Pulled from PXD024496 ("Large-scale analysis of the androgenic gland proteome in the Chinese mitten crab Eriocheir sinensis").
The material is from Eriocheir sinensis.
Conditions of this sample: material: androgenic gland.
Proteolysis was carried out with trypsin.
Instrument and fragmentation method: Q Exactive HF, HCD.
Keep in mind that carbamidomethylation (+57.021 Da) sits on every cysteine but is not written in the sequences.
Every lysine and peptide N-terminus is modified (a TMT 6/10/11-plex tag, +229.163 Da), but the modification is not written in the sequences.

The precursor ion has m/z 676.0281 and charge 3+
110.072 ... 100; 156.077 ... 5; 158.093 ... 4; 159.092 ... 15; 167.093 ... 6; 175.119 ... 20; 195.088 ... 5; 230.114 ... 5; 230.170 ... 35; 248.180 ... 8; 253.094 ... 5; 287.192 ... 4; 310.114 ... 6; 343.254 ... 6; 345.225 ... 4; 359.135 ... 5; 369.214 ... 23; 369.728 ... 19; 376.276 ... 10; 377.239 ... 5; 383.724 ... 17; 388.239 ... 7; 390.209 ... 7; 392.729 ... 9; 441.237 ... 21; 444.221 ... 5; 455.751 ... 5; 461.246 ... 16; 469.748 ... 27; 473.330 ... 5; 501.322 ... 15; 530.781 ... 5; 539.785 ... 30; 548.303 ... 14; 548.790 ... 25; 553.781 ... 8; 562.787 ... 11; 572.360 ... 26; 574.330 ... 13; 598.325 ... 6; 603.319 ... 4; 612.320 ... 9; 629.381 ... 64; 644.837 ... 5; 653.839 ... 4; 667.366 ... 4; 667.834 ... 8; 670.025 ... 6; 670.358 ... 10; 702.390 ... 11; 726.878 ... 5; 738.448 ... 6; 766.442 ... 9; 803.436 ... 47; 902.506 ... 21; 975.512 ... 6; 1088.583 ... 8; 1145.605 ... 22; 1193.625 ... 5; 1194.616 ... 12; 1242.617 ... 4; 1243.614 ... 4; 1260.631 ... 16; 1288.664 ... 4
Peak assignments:
175.12	y1 +R
390.21	y3 +TN
461.25	y4 +A
574.33	y5 +I
702.39	y6 +Q
803.44	y7 +T
902.51	y8 +V
1088.58	y9 +W
1145.61	y10 +G
1260.63	y11 +N(+0.98)
287.19	b1 +G
388.24	b2 +T
501.32	b3 +L
572.36	b4 +A
629.38	b5 +G
766.44	b6 +H
383.72	b6++
441.24	b7++ +N(+0.98)
469.75	b8++ +G
562.79	b9++ +W
612.32	b10++ +V
726.88	b12++ +TQ
158.09	y1-NH3
444.22	y4-NH3
1242.62	y11-H2O
1243.61	y11-NH3
553.78	b9-H2O++
603.32	b10-H2O++
653.84	b11-H2O++
473.33	a3
738.45	a6
670.03	precursor-H2O+++
167.09	int GH-CO
195.09	int GH
230.11	int TQ
253.09	int HN(+0.98)
310.11	int GHN(+0.98)
359.14	int N(+0.98)GW
110.07	imm. H
159.09	imm. W
230.17	tag ion
670.36	precursor-H2O+++ M+1
Best match: GTLAGHN(+0.98)GWVTQIATNR (very high, 99%)
Modifications: deamidation on N7 | Molecular formula: C85[13C]4H141N26[15N]O27 | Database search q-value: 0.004 | Protein: Small ribosomal subunit protein RACK1 (A0A0N9EIN2) | Location: 9-25 | Order taken from the database: T15-N16